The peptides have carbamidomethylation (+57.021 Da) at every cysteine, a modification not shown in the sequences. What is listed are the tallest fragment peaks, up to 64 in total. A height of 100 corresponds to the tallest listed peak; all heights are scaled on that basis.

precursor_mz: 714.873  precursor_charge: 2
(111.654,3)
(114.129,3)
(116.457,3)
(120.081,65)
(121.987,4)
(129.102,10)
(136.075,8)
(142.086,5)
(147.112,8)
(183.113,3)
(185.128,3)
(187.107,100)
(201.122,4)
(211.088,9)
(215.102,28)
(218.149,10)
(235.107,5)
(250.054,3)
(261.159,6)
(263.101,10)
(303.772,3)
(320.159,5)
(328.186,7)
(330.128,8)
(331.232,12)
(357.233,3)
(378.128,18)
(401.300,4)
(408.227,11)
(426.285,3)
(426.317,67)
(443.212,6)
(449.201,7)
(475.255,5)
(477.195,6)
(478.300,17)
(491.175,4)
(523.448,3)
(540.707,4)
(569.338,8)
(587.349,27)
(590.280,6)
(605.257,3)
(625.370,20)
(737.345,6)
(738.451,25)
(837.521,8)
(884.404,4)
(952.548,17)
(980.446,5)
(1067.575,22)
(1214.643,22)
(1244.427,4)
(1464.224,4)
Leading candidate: DVFDDVIFFLAK, 0.99
PTMs: none
Chemical formula: C70H101N13O19
Theoretical neutral mass: 1427.7337 Da
Matched intensity: 69%
Observed mass: 1427.731 Da
Residues the ladder does not order: D1-V2
What each peak is:
187.107  a2
120.081  immonium F
215.102  b2
738.451  y6
1067.575  y9
1214.643  y10
625.370  y5
378.128  int(FDD)
478.300  y4
952.548  y8
331.232  y3
408.227  int(IFF)
218.149  y2
263.101  int(FD)
129.102  y1-H2O
330.128  int(DDV)
837.521  y7
147.112  y1
328.186  int(DVI)
449.201  a4
443.212  int(DDVI)
477.195  b4
261.159  int(IF)
235.107  int(FD-CO)
475.255  int(DVIF)
201.122  y2-NH3
185.128  int(LA)

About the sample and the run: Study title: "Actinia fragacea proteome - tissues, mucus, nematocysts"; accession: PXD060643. The sample analysed here came from Actinia fragacea. The sample: material: nematocysts; extract: SDT buffer protein extract, trypsin digest. The peptides come from proteins digested with trypsin. Mass spectrometer used: Q Exactive HF.